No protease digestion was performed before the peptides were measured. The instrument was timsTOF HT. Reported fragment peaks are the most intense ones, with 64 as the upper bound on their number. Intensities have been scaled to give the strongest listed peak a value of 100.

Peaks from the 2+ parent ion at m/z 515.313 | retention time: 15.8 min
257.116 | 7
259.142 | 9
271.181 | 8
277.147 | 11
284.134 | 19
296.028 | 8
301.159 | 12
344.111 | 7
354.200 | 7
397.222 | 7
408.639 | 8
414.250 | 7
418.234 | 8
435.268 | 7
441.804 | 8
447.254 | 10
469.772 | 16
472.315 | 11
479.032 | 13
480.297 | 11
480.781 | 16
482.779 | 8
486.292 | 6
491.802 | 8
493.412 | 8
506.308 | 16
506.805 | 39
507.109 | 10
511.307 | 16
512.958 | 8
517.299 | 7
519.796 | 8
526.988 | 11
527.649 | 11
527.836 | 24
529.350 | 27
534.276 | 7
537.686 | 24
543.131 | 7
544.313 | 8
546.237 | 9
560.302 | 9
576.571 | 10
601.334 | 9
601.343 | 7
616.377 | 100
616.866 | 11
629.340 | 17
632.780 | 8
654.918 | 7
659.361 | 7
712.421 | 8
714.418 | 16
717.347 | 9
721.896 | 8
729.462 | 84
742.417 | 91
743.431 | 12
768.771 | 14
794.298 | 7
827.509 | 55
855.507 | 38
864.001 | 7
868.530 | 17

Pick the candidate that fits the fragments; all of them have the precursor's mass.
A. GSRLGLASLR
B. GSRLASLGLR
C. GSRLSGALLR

C

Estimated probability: 0.99
Peak labels: 616.377: y6+ | 742.417: b8+ | 729.462: y7+ | 827.509: a9+ | 506.805: p-NH3++ | 855.507: b9+ | 529.350: y5+ | 284.134: b3-NH3+ | 868.530: y8-NH3+ | 629.340: b7+ | 506.308: p-H2O++ | 301.159: b3+ | 472.315: y4+ | 271.181: y2-NH3+ | 397.222: b4-NH3+ | 414.250: b4+ | 601.343: a7+